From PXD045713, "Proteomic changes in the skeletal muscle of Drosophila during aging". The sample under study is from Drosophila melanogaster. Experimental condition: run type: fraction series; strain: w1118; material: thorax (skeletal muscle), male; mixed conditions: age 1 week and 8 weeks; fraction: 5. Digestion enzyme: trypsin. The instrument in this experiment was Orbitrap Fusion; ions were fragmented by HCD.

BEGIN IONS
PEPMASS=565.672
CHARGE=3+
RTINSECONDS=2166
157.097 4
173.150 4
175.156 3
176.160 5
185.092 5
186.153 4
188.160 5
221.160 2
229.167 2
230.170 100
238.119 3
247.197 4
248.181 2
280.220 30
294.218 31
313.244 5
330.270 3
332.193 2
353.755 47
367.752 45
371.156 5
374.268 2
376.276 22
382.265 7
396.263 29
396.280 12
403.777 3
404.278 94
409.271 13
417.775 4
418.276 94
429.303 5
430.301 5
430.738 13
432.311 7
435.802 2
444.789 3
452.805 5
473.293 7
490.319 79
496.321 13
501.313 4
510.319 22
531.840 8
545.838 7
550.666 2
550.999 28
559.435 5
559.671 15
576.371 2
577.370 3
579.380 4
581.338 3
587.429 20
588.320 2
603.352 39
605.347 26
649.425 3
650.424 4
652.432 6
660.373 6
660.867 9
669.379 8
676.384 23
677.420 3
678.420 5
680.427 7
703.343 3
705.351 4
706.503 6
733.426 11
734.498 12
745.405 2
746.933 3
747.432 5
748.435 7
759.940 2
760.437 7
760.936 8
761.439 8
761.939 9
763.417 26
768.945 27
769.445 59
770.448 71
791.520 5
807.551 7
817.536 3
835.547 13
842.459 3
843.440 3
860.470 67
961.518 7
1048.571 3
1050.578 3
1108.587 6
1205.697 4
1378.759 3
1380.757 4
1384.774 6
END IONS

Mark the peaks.
376.276: y1, 490.319: y2, 605.347: y3, 676.384: y4, 763.417: y5, 860.470: y6, 430.738: y6++, 961.518: y7, 1108.587: y8, 587.429: b1, 294.218: b1++, 734.498: b2, 367.752: b2++, 835.547: b3, 418.276: b3++, 510.319: b5++, 545.838: b6++, 1205.697: b7, 603.352: b7++, 660.373: b8++, 473.293: y2-NH3, 588.320: y3-NH3, 745.405: y5-H2O, 842.459: y6-H2O, 843.440: y6-NH3, 817.536: b3-H2O, 409.271: b3-H2O++, 501.313: b5-H2O++, 559.435: a1, 706.503: a2, 807.551: a3, 559.671: parent-H2O+++, 157.097: internal-PS-CO, 185.092: internal-PS, 371.156: internal-PSAD, 230.170: intact tag

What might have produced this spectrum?
[+229.1629]-K[+229.1629]FTPSADNK[+229.1629] - 0.99

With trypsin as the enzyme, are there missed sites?
The peptide has 1, after K1.